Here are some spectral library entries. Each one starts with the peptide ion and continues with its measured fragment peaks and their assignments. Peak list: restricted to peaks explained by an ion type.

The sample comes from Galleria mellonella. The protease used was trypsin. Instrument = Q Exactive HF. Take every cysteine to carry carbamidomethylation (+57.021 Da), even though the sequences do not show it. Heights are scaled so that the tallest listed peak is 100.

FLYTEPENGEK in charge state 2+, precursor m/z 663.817
- {227.103, 4.91} "internal EP"
- {233.165, 85.64} "a2"
- {237.123, 8.27} "internal YT-28"
- {247.108, 8.29} "internal YT-18"
- {258.146, 5.42} "y2-18"
- {261.160, 31.98} "b2"
- {265.119, 7.21} "internal YT"
- {333.177, 7.20} "y3"
- {337.163, 4.14} "y6^2"
- {341.147, 10.30} "internal PEN"
- {398.166, 4.26} "internal PENG"
- {424.224, 4.32} "b3"
- {430.192, 7.75} "y4-17"
- {447.219, 14.15} "y4"
- {527.212, 9.00} "internal PENGE"
- {576.257, 6.17} "y5"
- {654.313, 5.37} "b5"
- {655.308, 10.25} "parent-17^2"
- {656.297, 17.38} "y6-17"
- {673.316, 100.00} "y6"
- {784.345, 11.56} "y7-18"
- {802.360, 19.53} "y7"
- {903.407, 43.38} "y8"
- {1048.462, 9.19} "y9-18"
- {1066.474, 50.24} "y9"
Confidence: 99%

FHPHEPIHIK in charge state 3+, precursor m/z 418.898
- {242.187, 8.06} "y2-18"
- {257.140, 37.87} "a2"
- {260.127, 12.42} "b4^2"
- {260.197, 54.05} "y2"
- {285.135, 100.00} "b2"
- {304.200, 10.37} "y5^2"
- {348.204, 31.91} "internal PIH"
- {364.162, 29.25} "internal PHE"
- {397.257, 34.84} "y3"
- {437.253, 24.30} "y7^2"
- {461.288, 16.83} "internal PIHI"
- {477.244, 14.50} "internal HEPI"
- {485.780, 13.73} "y8^2"
- {486.280, 14.58} "y8^2 iso1"
- {491.251, 9.56} "a4"
- {519.247, 19.95} "b4"
- {545.307, 7.46} "y9-18^2"
- {574.300, 17.38} "internal PHEPI"
- {607.394, 60.45} "y5"
- {648.295, 12.55} "b5"
- {711.357, 13.95} "internal PHEPIH"
- {718.426, 14.61} "y6-18"
- {736.436, 17.14} "y6"
- {858.428, 9.97} "b7"
- {873.492, 10.53} "y7"
Confidence: 99%